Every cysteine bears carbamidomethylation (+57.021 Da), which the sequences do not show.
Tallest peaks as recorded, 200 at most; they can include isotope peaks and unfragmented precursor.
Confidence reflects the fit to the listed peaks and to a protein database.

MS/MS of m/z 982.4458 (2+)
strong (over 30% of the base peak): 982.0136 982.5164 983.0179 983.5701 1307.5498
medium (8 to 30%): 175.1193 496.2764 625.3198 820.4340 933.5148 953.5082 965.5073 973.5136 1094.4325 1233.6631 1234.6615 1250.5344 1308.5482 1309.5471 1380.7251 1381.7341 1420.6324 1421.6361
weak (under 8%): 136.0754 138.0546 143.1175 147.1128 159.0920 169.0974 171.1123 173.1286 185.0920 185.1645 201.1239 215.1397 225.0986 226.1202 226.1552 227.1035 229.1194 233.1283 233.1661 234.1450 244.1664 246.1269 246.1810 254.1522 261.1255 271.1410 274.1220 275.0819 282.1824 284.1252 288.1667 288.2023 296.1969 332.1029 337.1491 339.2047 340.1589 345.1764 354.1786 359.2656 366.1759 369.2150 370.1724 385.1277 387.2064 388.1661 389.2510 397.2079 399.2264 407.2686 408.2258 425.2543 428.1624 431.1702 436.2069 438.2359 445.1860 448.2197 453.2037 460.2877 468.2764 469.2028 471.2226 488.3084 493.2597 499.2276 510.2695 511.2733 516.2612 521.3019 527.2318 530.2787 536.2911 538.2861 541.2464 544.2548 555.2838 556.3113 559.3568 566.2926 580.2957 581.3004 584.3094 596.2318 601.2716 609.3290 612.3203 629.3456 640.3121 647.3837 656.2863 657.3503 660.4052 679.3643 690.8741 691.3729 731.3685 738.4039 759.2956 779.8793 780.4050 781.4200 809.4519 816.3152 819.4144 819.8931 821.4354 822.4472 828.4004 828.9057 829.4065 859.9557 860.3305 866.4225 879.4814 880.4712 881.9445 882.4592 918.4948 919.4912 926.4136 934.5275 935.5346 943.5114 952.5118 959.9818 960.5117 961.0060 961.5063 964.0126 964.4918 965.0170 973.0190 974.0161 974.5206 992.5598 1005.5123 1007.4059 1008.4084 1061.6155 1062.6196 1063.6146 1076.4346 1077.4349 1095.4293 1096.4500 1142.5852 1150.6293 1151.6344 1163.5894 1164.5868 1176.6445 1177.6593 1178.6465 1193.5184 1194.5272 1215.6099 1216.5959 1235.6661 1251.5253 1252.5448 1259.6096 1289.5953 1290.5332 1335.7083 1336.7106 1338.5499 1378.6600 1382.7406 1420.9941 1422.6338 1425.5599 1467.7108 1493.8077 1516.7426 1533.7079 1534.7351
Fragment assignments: 175.1193 is y1 +R; 596.2318 is y4 +CCT; 759.2956 is y5 +Y; 860.3305 is y6 +T; 1007.4059 is y7 +F; 1094.4325 is y8 +S; 1193.5184 is y9 +V; 1250.5344 is y10 +G; 1307.5498 is y11 +G; 1420.6324 is y12 +I; 1533.7079 is y13 +L; 271.1410 is b3 +VGN; 431.1702 is b4 +C; 544.2548 is b5 +L; 657.3503 is b6 +I; 1076.4346 is y8-H2O; 1290.5332 is y11-NH3; 527.2318 is b5-NH3; 640.3121 is b6-NH3; 516.2612 is a5; 629.3456 is a6; 332.1029 is internal-GNC; 387.2064 is internal-CLI; 388.1661 is internal-NCL; 445.1860 is internal-GNCL; 136.0754 is Y immonium; 1008.4084 is y7 iso1; 1077.4349 is y8-H2O iso1; 1095.4293 is y8 iso1; 1194.5272 is y9 iso1; 1308.5482 is y11 iso1; 1309.5471 is y11 iso2; 1421.6361 is y12 iso1; 1422.6338 is y12 iso2
Candidates:
1) VGNCLIGGVSFTYCCTR, probability 99%
Molecular formula: C82H130N24O26S3 | Calculated mass: 1962.8750 Da | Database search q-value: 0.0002 | From protein: Defensin alpha 4 (DEFA4, P12838) | Position in protein: 79-95 | Organism: Homo sapiens | Neutral mass: 1962.877 Da | Order taken from the database: V1-N3, C14-T16

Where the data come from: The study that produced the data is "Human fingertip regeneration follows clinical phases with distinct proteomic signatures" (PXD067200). Derived from Homo sapiens. Conditions of this sample: material: wound fluid; clinical group: fingertip amputation wound; treatment: silicone finger cap. Digest: trypsin. Spectra from Q Exactive HF.